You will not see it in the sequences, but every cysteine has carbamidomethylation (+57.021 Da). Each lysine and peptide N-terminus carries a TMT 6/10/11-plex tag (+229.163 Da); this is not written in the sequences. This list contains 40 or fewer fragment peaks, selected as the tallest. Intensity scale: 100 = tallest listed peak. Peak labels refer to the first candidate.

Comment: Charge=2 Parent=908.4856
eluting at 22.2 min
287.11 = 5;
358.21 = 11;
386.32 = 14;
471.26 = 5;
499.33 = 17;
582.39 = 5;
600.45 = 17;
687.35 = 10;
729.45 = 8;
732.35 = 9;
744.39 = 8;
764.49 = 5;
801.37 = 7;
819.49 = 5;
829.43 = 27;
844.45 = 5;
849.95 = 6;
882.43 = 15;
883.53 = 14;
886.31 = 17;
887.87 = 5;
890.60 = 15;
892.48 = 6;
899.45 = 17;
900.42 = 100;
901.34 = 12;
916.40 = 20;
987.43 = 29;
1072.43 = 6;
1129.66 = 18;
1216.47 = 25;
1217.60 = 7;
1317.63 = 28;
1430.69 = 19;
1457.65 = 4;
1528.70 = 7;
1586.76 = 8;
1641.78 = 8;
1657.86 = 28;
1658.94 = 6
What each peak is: 732.35 is y7 | 829.43 is y8 +P | 900.42 is y9 +A | 1072.43 is y11 +GD | 1129.66 is y12 +G | 1216.47 is y13 +S | 1317.63 is y14 +T | 1430.69 is y15 +L | 287.11 is b1 +G | 386.32 is b2 +V | 499.33 is b3 +L | 600.45 is b4 +T | 687.35 is b5 +S | 744.39 is b6 +G | 801.37 is b7 +G | 916.40 is b8 +D | 987.43 is b9 +A | 1457.65 is b14 | 1528.70 is b15 +A | 1641.78 is b16 +I | 882.43 is y9-H2O | 582.39 is b4-H2O | 358.21 is a2 | 471.26 is a3 | 899.45 is precursor-H2O^2 | 901.34 is y9 isotope | 1217.60 is y13 isotope
Putative peptide: GVLTSGGDAPGMNAAIR
How sure: very strong
Next best: none close
Modified residues: only the fixed ones
Molecular formula: C73[13C]4H131N22[15N]O25S
Calculated mass: 1814.9512 Da
Error: +3.0 ppm
Cleavages seen: 13 of 16
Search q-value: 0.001
Protein match: ATP-dependent 6-phosphofructokinase isozyme 1 (pfkA, P0A797)
Location: 6-22
Species: Escherichia coli
Neutral mass: 1814.957 Da
Specificity: one end was not made by the enzyme
Residues whose order the peaks leave open: G11-A14

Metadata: Taxon: Escherichia coli. The sample: strain: DH5-alpha; material: cell lysate digest; medium: LB broth. Peptides were produced with trypsin as the protease. Which instrument and fragmentation? Orbitrap Fusion and CID. Expect fragment mass errors of up to 0.5 m/z.